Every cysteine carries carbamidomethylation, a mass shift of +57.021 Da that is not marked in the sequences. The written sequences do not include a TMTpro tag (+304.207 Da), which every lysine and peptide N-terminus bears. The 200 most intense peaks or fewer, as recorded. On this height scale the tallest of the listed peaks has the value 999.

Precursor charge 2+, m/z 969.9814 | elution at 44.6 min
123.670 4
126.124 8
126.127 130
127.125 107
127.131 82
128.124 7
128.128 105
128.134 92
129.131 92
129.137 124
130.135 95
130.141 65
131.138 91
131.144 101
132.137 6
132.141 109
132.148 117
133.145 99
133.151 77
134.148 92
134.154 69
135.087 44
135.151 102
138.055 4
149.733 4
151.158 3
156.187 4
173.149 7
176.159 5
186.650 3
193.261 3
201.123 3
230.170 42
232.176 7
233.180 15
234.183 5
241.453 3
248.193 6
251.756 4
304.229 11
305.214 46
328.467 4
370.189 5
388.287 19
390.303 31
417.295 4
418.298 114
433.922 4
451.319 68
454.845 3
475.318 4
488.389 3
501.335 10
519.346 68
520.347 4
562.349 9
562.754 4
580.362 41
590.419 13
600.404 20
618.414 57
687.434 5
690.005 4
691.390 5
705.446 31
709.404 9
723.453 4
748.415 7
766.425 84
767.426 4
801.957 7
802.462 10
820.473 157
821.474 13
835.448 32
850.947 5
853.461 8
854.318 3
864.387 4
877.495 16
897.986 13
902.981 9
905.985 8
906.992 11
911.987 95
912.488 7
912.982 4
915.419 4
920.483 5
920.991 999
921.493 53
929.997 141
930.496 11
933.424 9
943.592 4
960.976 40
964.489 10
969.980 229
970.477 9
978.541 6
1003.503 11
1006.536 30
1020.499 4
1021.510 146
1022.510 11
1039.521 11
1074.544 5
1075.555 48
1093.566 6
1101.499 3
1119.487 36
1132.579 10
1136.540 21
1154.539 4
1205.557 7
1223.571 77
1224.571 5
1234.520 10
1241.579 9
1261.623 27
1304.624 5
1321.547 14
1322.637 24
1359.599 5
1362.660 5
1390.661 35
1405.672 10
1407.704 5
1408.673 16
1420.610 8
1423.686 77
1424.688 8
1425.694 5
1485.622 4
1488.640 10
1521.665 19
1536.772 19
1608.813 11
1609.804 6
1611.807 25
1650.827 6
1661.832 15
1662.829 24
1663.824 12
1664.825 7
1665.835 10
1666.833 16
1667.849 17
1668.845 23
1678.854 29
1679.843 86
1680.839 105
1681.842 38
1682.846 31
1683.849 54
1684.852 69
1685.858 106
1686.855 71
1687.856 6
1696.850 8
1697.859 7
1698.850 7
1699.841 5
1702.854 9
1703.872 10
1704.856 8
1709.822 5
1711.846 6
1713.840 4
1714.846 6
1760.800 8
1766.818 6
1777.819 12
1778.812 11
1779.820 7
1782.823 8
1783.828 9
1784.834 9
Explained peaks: y1 +K = 451.319, y2 +E = 580.362, y3 +E = 709.404, y4 +G = 766.425, y5 +S(ph) = 933.424, y7 +GE = 1119.487, y8 +D = 1234.520, y9 +S = 1321.547, y10 +V = 1420.610, y11 +T = 1521.665, b1 +L = 418.298, b2 +T = 519.346, b3 +V = 618.414, b4 +S = 705.446, b5 +D = 820.473, b6 +G = 877.495, b7 +E = 1006.536, b10 +S(ph)GE = 1359.599, b11 +E = 1488.640, y2-H2O = 562.349, y3-H2O = 691.390, y4-H2O = 748.415, y5-H3PO4 = 835.448, y5-H2O = 915.419, y6-H3PO4 = 964.489, y7-H3PO4 = 1021.510, y8-H3PO4 = 1136.540, y9-H3PO4 = 1223.571, y10-H3PO4 = 1322.637, y11-H3PO4 = 1423.686, b2-H2O = 501.335, b3-H2O = 600.404, b4-H2O = 687.434, b5-H2O = 802.462, b8-H3PO4 = 1075.555, b9-H3PO4 = 1132.579, b10-H3PO4 = 1261.623, b11-H3PO4 = 1390.661, a1 = 390.303, a3 = 590.419, a7 = 978.541, precursor-H3PO4++ = 920.991, precursor-H2O++ = 960.976, precursor++ = 969.980, int(TV) = 201.123, whole tag = 305.214, reporter = 126.124, reporter = 126.127, reporter = 127.125, reporter = 127.131, reporter = 128.124, reporter = 128.128, reporter = 128.134, reporter = 129.131, reporter = 129.137, reporter = 130.135, reporter = 130.141, reporter = 131.138, reporter = 131.144, reporter = 132.137, reporter = 132.141, reporter = 132.148, reporter = 133.145, reporter = 133.151, reporter = 134.148, reporter = 134.154, reporter = 135.151, b2 M+1 = 520.347, y4 M+1 = 767.426, b5 M+1 = 821.474, precursor-H3PO4++ M+1 = 921.493, precursor++ M+1 = 970.477, y7-H3PO4 M+1 = 1022.510, y9-H3PO4 M+1 = 1224.571, y11-H3PO4 M+1 = 1424.688, y11-H3PO4 M+2 = 1425.694
Ranking:
1) LTVSDGES(ph)GEEK, 0.99
Modifications: phosphorylation on S8
Error: +0.1 ppm
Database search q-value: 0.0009
Species: Homo sapiens
Neutral mass: 1937.948 Da
Order not shown by the fragments: none

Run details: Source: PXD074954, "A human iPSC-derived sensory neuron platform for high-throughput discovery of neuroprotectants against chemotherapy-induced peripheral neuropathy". This sample is of Homo sapiens origin. Recorded for this sample: run type: fraction series; extract: Fe-NTA phosphopeptide enrichment; fraction: 16. Protease used: trypsin. Note that the data were acquired on Orbitrap Ascend with HCD fragmentation.